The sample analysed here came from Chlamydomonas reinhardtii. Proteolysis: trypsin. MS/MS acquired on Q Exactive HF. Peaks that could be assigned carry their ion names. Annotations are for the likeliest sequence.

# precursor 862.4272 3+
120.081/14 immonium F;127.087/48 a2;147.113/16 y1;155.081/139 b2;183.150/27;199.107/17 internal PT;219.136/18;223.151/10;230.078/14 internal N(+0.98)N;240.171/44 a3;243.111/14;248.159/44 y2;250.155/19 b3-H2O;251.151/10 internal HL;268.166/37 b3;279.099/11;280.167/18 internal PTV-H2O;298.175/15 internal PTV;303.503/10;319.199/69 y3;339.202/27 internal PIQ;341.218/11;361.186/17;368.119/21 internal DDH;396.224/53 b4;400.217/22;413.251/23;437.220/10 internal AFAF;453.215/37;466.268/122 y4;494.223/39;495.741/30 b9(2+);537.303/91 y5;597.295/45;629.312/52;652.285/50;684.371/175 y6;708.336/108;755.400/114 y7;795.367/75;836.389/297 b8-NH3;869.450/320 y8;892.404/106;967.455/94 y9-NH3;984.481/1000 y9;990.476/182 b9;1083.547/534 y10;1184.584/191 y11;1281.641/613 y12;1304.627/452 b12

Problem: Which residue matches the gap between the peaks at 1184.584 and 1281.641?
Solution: That is a gap of 97.057, so it matches proline (P) (residue mass 97.053).

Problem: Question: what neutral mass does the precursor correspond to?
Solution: 2584.260 Da; that is (m/z − 1.00728) times 3.

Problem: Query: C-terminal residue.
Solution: K, that is, lysine.

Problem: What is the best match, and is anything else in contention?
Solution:
- GPIQNLDDHLSNPTVN(+0.98)NAFAFATK 95%

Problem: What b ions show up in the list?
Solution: b2, b3, b4, b9 and b12.

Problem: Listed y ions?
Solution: y1, y2, y3, y4, y5, y6, y7, y8, y9, y10, y11 and y12.

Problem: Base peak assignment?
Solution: The peak at m/z 984.481 is y9: the last 9 residues (NNAFAFATK), charge 1+.

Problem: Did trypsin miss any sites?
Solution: Missed sites: 0.